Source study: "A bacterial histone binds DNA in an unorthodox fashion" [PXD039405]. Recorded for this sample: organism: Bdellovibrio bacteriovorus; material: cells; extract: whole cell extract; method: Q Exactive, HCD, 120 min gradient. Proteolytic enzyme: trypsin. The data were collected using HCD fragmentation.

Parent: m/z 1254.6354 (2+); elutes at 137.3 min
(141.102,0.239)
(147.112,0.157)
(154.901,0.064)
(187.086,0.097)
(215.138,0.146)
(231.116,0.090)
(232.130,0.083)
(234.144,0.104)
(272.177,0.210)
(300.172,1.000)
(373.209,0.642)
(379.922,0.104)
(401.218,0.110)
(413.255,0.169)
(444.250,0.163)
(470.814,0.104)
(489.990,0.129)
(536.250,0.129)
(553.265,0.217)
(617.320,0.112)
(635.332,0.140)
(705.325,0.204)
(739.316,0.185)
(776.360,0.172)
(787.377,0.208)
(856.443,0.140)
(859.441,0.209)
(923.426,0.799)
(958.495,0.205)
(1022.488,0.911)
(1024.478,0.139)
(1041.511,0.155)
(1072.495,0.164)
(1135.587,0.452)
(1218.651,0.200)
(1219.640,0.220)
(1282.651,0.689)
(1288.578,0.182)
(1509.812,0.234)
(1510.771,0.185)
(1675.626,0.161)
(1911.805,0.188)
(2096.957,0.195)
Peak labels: 147.112 y1, 373.209 y3, 444.250 y4, 705.325 y6, 776.360 y7, 923.426 y8, 1022.488 y9, 1135.587 y10, 1282.651 y11, 300.172 b2, 413.255 b3, 958.495 y9-CH4SO, 1218.651 y11-CH4SO, 272.177 a2, 215.138 int. IT, 401.218 int. WIT
Match: LWITNGNEANIFIVFANM[+15.9949]APEK
Match probability: 99%
Lower-ranked matches: none close
PTMs: oxidation on M18
Monoisotopic mass: 2507.2519 Da
Share of listed intensity explained: 60%
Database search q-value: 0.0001
Source protein: Short/branched chain specific acyl-CoA dehydrogenase, mitochondrial (B9G79_09220, A0A1Z3N8D1)
Organism: Bdellovibrio bacteriovorus
Residues whose order the peaks leave open: L1-W2, T4-I11, N17-M18, P20-E21